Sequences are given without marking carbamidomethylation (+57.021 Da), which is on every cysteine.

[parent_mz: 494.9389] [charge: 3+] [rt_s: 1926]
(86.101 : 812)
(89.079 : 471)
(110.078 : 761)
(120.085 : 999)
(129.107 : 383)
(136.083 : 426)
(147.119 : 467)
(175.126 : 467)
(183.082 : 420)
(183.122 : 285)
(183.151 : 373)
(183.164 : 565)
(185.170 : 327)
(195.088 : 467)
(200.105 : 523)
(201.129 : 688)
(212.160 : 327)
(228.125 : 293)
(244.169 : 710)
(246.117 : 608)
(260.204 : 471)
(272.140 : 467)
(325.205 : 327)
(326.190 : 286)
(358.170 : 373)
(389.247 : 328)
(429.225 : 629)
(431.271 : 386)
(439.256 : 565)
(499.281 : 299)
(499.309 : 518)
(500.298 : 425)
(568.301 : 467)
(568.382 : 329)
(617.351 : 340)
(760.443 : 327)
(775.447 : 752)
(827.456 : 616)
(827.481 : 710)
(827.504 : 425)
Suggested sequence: AQYVGHPLLDEIK (confidence 99%)
PTMs: none | Elemental formula: C68H107N17O20 | Calculated mass: 1481.7878 Da | Error: +4.7 ppm | Matched intensity: 19% | Cleavages seen: 6 of 12 | From protein: Lipid-A-disaccharide synthase (lpxB, O25537) | Location: 144-156 | Observed mass: 1481.795 Da
Assigned peaks: y1-H2O+ 129.107 | y1+ 147.119 | b2-NH3+ 183.082 | b2+ 200.105 | y2+ 260.204 | y3+ 389.247 | y5+ 617.351 | y7+ 827.481

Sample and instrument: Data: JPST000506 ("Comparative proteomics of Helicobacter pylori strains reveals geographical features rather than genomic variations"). Conditions of this sample: organism: Helicobacter pylori. Proteolytic enzyme: trypsin.